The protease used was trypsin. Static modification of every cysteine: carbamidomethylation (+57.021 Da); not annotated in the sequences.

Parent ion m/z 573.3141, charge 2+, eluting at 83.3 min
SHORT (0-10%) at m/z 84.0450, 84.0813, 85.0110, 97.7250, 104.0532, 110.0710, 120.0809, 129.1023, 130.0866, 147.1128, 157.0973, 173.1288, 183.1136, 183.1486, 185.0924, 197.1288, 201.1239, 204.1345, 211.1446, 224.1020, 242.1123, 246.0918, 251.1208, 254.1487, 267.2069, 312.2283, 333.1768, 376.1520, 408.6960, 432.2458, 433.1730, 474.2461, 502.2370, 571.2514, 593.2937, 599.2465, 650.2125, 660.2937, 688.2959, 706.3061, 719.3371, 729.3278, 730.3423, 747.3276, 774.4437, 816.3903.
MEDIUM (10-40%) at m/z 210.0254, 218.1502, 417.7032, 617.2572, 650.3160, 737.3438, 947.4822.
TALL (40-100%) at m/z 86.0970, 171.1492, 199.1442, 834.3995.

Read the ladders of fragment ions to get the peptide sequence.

The uncharged mass of the precursor at m/z 573.3141 (2+) is 1144.614 Da.

The y ions, taken from the C-terminus, build up from water plus a proton (19.018):
y1 147.1128: +128.0950 = K
y2 218.1502: +71.0374 = A
y3 333.1768: +115.0266 = D
y5 593.2937: +260.1169 = tentatively L/I + M(+15.99), or P + Y, order unknown
y6 650.3160: +57.0223 = G
y7 737.3438: +87.0278 = S
y8 834.3995: +97.0557 = P
y9 947.4822: +113.0827 = L/I
How far from the last y ion to MH+? 198.14 = a mass that would fit V + V

b ladder (N-terminus first), start = proton (1.007):
b2 199.1442: +198.1369 = a mass that would fit V + V
b3 312.2283: +113.0841 = L/I

These steps get as far as <198.1369>LPSG<260.1169>DAK, leaving the gaps open. Each L may be isoleucine.

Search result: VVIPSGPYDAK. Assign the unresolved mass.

198.1369: VV, 198.137 by calculation
260.1169: PY, 260.116 by calculation
Peptide mass: 1144.613 Da (calculated).

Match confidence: 0.99
Peak annotations:
84.08,immonium K-NH3
86.10,immonium L/I
129.10,y(1)-H2O
130.09,y(1)-NH3
147.11,y(1)
157.10,int(PS-CO)
171.15,a(2)
183.15,int(IP-CO)
185.09,int(PS)
199.14,b(2)
201.12,y(2)-NH3
211.14,int(IP)
218.15,y(2)
224.10,int(PSG-H2O)
242.11,int(PSG)
312.23,b(3)
333.18,y(3)
376.15,int(PYD)
408.70,y(8)-H2O^2
417.70,y(8)^2
433.17,int(GPYD)
474.25,y(9)^2
593.29,y(5)
617.26,int(PSGPYD)
650.32,y(6)
719.34,y(7)-H2O
737.34,y(7)
816.39,y(8)-H2O
834.40,y(8)
947.48,y(9)